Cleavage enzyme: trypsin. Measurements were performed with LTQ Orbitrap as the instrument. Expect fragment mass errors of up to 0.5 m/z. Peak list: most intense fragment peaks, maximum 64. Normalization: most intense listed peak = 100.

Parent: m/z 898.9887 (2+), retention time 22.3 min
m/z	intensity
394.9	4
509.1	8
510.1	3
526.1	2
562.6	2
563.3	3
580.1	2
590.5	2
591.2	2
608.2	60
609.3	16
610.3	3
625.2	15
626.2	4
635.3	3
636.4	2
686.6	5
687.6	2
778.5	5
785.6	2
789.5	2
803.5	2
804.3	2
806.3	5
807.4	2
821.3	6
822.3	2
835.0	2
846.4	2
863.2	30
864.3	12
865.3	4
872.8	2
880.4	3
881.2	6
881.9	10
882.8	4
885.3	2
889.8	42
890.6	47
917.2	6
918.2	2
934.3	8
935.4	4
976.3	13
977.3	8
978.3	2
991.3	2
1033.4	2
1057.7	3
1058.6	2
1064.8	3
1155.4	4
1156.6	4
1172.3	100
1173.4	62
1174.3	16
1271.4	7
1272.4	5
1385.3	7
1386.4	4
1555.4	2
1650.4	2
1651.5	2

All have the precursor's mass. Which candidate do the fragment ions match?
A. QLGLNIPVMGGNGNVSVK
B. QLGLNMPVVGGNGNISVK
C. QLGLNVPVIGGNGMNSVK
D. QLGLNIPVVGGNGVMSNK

QLGLNVPVIGGNGMNSVK, option C. Matched b and y ions stand at 9 for A, 8 for B, 17 for C and 14 for D.

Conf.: almost certain
Fragment annotation: b4-NH3 394.9; b5-NH3 509.1; b5-NH3 isotope 510.1; b5 526.1; b6-NH3 608.2; b6-NH3 isotope 609.3; b6 625.2; b6 isotope 626.2; y6 635.3; y16 2+ 778.5; b8-NH3 804.3; y8 806.3; y8 isotope 807.4; b8 821.3; b8 isotope 822.3; y9 863.2; y9 isotope 864.3; precursor-H2O 2+ 889.8; precursor-NH3 2+ 890.6; b9-NH3 917.2; b9-NH3 isotope 918.2; b9 934.3; b9 isotope 935.4; y10 976.3; y10 isotope 977.3; b10 991.3; y12-NH3 1155.4; y12 1172.3; y12 isotope 1173.4; y13 1271.4; y13 isotope 1272.4